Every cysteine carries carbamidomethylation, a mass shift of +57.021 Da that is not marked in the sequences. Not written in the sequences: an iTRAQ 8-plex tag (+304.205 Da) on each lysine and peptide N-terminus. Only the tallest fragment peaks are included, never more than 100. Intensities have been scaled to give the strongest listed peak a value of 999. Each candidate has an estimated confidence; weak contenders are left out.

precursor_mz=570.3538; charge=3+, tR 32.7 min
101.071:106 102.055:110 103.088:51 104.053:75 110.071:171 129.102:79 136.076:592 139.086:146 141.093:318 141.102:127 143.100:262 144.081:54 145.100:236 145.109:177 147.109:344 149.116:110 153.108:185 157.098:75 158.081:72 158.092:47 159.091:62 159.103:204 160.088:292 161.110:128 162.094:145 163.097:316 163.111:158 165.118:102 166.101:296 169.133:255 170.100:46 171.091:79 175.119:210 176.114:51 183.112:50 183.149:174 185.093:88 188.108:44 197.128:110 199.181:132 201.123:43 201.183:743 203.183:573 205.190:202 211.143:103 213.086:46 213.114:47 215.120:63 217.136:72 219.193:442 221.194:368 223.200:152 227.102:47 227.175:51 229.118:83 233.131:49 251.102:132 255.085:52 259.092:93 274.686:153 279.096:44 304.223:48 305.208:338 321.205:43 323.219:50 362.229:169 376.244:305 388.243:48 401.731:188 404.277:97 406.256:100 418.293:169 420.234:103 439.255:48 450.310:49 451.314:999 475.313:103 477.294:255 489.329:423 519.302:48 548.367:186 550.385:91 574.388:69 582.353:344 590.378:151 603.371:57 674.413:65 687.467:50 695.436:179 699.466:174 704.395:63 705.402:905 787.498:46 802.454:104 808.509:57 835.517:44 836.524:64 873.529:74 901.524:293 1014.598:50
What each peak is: y1 +K (451.31) | y2 +M (582.35) | y3 +I (695.44) | b1 +T (406.26) | b2 +A (477.29) | b3 +I (590.38) | b4 +D (705.40) | b5 +P (802.45) | b6 +V (901.52) | b7 +I (1014.60) | a6 (873.53) | immonium M (104.05) | intact tag (305.21)
Shortlist:
- TAIDPVIIMK (very high)
Modified residues: only the fixed ones | Theoretical neutral mass: 1708.0418 Da | Intensity explained: 23% | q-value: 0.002 | From protein: Ribose-5-phosphate isomerase A (rpiA, B0JM55) | Precursor neutral mass: 1708.040 Da | Stretches of unproven order: none

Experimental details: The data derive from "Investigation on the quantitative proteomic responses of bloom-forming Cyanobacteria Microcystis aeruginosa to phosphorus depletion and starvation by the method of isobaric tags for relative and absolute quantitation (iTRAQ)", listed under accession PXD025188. Sampled organism(s): Microcystis aeruginosa. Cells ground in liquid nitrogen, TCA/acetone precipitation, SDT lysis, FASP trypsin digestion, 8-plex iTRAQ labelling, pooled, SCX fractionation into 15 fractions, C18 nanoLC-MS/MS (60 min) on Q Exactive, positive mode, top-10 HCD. Recorded for this sample: strain: FACHB-905; material: cells; medium: BG-11 with varied phosphorus; time: 7 days; mixed conditions: phosphorus 5.4 mg/L (2 replicates), 0.054 mg/L (3 replicates), 0 mg/L (3 replicates); fraction: SCX fraction 9. Proteolytic enzyme: trypsin. Fragmentation: HCD; instrument: Q Exactive HF.